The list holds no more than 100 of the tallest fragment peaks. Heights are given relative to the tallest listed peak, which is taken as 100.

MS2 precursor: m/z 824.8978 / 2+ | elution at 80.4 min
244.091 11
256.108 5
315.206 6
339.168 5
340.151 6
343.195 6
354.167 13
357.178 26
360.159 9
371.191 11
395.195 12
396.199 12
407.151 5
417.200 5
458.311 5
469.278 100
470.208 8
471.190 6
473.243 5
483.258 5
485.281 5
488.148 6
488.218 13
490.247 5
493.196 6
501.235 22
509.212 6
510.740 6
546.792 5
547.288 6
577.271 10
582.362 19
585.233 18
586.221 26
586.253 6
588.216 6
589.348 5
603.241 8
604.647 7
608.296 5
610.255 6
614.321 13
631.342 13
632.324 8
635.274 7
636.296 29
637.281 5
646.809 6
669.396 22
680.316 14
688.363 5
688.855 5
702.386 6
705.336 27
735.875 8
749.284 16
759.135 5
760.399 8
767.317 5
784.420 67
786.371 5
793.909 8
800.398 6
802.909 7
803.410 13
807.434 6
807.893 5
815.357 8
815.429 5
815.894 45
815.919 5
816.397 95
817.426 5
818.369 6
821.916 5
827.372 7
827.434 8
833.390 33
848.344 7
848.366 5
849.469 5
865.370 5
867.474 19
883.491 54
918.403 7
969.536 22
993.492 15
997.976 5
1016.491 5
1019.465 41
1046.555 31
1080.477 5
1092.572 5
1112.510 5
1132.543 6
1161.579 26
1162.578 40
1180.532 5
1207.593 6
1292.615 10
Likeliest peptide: QDLMDYVDSLPGAPK
How sure: 99%
Modifications: none
Error: -0.2 ppm
Share of listed intensity explained: 50%
Cleavages seen: 10 of 14
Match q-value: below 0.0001
Measured neutral mass: 1647.781 Da
Peaks accounted for: y5 469.278 | precursor-NH3++ 816.397 | y8 784.420 | y9 883.491 | precursor-H2O++ 815.894 | y10 1046.555 | y11 1161.579 | b5-NH3 586.221 | b3 357.178 | y7 669.396 | y6 582.362 | b5-H2O 585.233 | b6-NH3 749.284 | b4 488.218 | b2 244.091 | y12 1292.615 | internal DLM 360.159 | b4-H2O 470.208 | b5 603.241 | b7-NH3 848.344 | b3-NH3 340.151 | y12++ 646.809 | y3 315.206 | b4-NH3 471.190 | internal DYVD 493.196 | b10 1180.532 | b7 865.370 | b3-H2O 339.168

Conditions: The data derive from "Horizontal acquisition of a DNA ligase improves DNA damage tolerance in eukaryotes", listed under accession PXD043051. Sample: Adineta vaga. Sample details: material: whole animal soluble protein extract. Digested with trypsin. The mass spectrometer was timsTOF Pro.